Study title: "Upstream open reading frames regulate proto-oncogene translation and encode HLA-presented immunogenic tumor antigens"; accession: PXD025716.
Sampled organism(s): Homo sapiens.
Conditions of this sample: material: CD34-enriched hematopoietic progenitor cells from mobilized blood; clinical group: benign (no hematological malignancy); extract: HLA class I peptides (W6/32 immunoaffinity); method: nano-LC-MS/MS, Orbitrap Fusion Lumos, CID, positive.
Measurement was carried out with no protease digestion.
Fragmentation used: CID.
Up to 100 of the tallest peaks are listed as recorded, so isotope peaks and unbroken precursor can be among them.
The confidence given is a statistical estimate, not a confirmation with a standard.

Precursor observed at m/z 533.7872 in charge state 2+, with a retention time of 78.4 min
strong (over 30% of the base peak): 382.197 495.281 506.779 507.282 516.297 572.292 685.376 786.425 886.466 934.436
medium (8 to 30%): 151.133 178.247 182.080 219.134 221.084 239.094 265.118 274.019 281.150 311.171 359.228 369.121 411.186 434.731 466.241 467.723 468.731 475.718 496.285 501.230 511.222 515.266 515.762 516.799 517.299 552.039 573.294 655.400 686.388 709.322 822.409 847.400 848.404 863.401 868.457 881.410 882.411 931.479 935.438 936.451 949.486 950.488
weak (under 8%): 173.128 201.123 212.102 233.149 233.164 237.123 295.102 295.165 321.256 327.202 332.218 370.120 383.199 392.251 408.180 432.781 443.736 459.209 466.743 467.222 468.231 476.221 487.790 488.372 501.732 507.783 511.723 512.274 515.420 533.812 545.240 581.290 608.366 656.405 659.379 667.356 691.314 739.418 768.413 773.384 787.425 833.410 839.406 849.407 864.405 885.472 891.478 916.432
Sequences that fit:
#1 LTDEILTYV [0.99]
PTMs: none
Molecular formula: C49H79N9O17
Error: +0.4 ppm
Matched intensity: 33%
Measured neutral mass: 1065.560 Da
Assignments: 572.29 b5+, 495.28 y4+, 685.38 b6+, 382.20 y3+, 786.43 b7+, 949.49 b8+, 281.15 y2+, 573.29 b5+ isotope, 496.29 y4+ isotope, 950.49 b8+ isotope, 931.48 b8-H2O+, 608.37 y5+, 768.41 b7-H2O+, 787.43 b7+ isotope, 459.21 b4+, 383.20 y3+ isotope